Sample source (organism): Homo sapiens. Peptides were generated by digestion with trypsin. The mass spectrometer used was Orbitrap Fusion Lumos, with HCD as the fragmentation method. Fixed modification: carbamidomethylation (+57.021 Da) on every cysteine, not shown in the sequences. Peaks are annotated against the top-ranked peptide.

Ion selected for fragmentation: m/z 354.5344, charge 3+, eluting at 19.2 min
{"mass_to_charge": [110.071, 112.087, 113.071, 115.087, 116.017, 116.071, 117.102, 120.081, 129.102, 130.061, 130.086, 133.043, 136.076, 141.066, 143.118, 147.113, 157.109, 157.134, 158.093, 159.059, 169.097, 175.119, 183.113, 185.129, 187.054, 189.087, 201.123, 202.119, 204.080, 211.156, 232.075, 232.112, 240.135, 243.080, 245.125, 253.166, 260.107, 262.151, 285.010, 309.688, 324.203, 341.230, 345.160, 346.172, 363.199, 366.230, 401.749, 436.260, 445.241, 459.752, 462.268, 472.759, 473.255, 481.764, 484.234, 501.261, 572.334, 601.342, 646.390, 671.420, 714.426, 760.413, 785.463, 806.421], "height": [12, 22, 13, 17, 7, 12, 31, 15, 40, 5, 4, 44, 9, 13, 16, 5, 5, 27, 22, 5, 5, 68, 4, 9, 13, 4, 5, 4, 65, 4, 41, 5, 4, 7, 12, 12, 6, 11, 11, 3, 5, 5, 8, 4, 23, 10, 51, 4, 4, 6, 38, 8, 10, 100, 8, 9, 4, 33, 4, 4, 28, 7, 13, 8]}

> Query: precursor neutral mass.
By the relation M = (m/z − 1.00728) × 3, M is 1060.581 Da.

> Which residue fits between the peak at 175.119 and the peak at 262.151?
The gap comes to 87.032. The residue that fits is serine (S), residue mass 87.032.

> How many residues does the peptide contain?
9 residues.

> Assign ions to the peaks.
175.119 [y1+ +R], 262.151 [y2+ +S], 363.199 [y3+ +T], 462.268 [y4+ +V], 309.688 [y5++ +R], 366.230 [y6++ +L], 401.749 [y7++ +A], 481.764 [y8++ +C], 260.107 [b2+ +VC], 157.109 [y1-H2O+], 158.093 [y1-NH3+], 245.125 [y2-NH3+], 346.172 [y3-NH3+], 445.241 [y4-NH3+], 601.342 [y5-NH3+], 714.426 [y6-NH3+], 785.463 [y7-NH3+], 472.759 [y8-H2O++], 473.255 [y8-NH3++], 232.112 [a2+], 157.134 [internal AL-CO], 183.113 [internal VT-H2O], 185.129 [internal AL], 189.087 [internal TS], 201.123 [internal VT], 204.080 [internal CA-CO], 232.075 [internal CA], 341.230 [internal ALR], 345.160 [internal CAL], 501.261 [internal CALR], 112.087 [immonium R-NH3], 133.043 [immonium C(cam)]

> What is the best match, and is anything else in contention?
VCALRVTSR (prob. 0.99)

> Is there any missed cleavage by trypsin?
The count is 1, after R5.